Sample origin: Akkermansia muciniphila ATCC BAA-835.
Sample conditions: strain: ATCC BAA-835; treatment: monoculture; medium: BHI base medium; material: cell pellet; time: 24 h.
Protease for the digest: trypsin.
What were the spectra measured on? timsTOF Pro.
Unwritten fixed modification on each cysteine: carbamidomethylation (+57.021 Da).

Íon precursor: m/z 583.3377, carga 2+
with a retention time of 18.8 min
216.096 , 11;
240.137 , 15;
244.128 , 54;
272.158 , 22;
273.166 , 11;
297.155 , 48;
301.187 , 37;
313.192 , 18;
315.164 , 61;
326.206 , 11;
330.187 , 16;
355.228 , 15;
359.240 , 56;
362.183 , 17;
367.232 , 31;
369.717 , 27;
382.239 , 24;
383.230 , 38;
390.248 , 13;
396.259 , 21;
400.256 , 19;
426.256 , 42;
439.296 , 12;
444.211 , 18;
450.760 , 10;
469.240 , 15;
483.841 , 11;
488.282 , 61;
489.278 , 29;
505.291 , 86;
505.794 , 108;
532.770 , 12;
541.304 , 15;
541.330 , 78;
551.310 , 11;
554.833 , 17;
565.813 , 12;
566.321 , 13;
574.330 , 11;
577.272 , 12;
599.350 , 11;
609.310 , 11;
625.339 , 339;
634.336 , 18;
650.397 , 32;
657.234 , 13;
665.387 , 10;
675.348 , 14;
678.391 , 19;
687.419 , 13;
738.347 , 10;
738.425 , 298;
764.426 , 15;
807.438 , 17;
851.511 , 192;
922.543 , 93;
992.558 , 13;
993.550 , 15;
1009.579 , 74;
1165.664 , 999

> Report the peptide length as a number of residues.
11 residues in total.

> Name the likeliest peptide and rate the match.
GVSAIIHEIAR (99%)

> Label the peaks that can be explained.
{"359.240": "y3", "488.282": "y4", "625.339": "y5", "738.425": "y6", "369.717": "y6++", "851.511": "y7", "426.256": "y7++", "922.543": "y8", "1009.579": "y9", "505.291": "y9++", "554.833": "y10++", "244.128": "b3", "315.164": "b4", "541.330": "b6", "678.391": "b7", "807.438": "b8", "992.558": "y9-NH3", "297.155": "b4-H2O", "650.397": "a7", "574.330": "prec-H2O++", "1165.664": "prec", "272.158": "int. SAI", "505.794": "y9++ M+1"}

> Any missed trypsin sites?
Zero missed sites.

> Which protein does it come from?
Dihydroxy-acid dehydratase (ilvD, B2UR52), residues 321 to 331.

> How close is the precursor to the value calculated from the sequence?
Calculated m/z: 583.3380; error: -0.6 ppm.